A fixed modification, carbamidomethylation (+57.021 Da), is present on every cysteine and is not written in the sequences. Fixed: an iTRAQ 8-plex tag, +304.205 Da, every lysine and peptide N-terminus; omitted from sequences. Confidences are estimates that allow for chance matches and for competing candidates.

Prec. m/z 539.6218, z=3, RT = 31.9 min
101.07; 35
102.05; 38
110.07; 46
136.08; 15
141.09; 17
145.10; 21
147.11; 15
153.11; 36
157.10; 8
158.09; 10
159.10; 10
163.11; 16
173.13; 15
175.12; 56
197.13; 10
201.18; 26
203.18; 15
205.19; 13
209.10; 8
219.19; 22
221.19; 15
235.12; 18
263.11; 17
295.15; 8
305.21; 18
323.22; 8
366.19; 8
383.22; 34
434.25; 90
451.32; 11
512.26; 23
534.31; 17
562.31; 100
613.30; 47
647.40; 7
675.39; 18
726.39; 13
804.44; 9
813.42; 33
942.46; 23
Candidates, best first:
- EQIESLTEAHR (99%)
Molecular formula: C61[13C]7H113N20[15N]O24
Precursor error: -2.3 ppm
Intensity explained: 67%
Bonds covered: 9 of 10
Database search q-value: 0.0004
Protein match: Golgin A4 (GOLGA4, A0A452EUH7)
Position in protein: 1079-1089
Protein's organism: Capra hircus
Residues the ladder does not order: A9-H10
Marked peaks:
- 101.07: immonium Q
- 102.05: immonium E
- 110.07: immonium H
- 158.09: y1-NH3
- 175.12: y1
- 209.10: AH internal
- 295.15: y2-NH3
- 305.21: intact tag
- 366.19: y3-NH3
- 383.22: y3
- 434.25: b1
- 512.26: y4
- 534.31: a2
- 562.31: b2
- 613.30: y5
- 647.40: a3
- 675.39: b3
- 726.39: y6
- 804.44: b4
- 813.42: y7
- 942.46: y8

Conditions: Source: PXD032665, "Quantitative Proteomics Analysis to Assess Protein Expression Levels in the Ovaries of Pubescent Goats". Organism(s): Capra hircus. Experimental condition: strain: Anhui white goat; material: ovary; itraq mix: prepubertal and pubertal ovaries. Enzyme used for proteolysis: trypsin. Spectra from Q Exactive HF.